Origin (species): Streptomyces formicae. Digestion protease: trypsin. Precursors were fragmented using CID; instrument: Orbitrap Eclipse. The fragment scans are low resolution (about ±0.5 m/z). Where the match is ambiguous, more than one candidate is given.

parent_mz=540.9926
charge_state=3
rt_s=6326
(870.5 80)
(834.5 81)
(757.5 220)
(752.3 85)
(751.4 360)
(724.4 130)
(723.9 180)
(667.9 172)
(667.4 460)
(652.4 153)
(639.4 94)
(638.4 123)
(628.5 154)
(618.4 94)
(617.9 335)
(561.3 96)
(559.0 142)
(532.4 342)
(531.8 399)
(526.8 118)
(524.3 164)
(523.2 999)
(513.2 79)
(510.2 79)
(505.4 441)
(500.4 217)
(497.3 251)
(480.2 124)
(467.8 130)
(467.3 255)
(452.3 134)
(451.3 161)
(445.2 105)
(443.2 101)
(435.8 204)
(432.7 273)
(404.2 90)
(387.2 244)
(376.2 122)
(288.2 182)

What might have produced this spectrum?
(tmtpro)-EFAVLEQLVLR
ID confidence: 99%

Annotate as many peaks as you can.
y2: 288.2
y3: 387.2
b5²⁺: 432.7
y7²⁺: 435.8
b6²⁺: 497.3
y4: 500.4
b7²⁺: 561.3
b8²⁺: 617.9
y5: 628.5
b3: 652.4
b9²⁺: 667.4
b10²⁺: 723.9
b4: 751.4
b4 isotope: 752.3
y6: 757.5
y7: 870.5

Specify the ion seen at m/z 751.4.
Peak m/z 751.4 -> b4: the first 4 residues (EFAV), charge 1+.

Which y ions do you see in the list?
y2, y3, y4, y5, y6 and y7.

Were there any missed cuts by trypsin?
No, none.

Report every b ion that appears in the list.
b3, b4, b5, b6, b7, b8, b9 and b10.